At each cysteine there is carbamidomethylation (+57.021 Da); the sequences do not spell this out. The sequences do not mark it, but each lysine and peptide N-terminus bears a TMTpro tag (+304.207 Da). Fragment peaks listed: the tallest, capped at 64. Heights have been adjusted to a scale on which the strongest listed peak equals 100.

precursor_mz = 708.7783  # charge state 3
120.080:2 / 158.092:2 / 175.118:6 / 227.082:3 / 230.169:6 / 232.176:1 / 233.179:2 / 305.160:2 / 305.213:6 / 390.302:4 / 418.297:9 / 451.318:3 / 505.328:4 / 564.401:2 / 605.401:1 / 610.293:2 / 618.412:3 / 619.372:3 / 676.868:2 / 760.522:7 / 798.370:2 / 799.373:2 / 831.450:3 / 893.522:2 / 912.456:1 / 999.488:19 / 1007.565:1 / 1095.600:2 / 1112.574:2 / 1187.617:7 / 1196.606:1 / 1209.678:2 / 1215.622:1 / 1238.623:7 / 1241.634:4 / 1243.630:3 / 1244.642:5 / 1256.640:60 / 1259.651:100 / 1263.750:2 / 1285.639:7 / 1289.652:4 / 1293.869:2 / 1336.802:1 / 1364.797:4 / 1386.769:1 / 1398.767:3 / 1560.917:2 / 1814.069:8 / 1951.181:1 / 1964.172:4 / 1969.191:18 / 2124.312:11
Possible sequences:
1. GLGSPDKTPVLK	0.90
PTMs: only the fixed ones; Elemental formula: C78[13C]21H169N17[15N]6O26; Precursor mass error: -0.2 ppm; Backbone bonds with an ion: 6 of 11; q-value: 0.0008
Marked peaks: 305.213: intact tag, 451.318: y1, 564.401: y2, 619.372: b4, 760.522: y4, 831.450: b6, 1263.750: b7, 1293.869: y6, 1336.802: a8, 1364.797: b8, 1560.917: b10, 2124.312: precursor

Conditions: Digestion: trypsin. Run on Orbitrap Exploris 480. Fragment m/z values are singly charged equivalents where a charge could be assigned, and as recorded otherwise.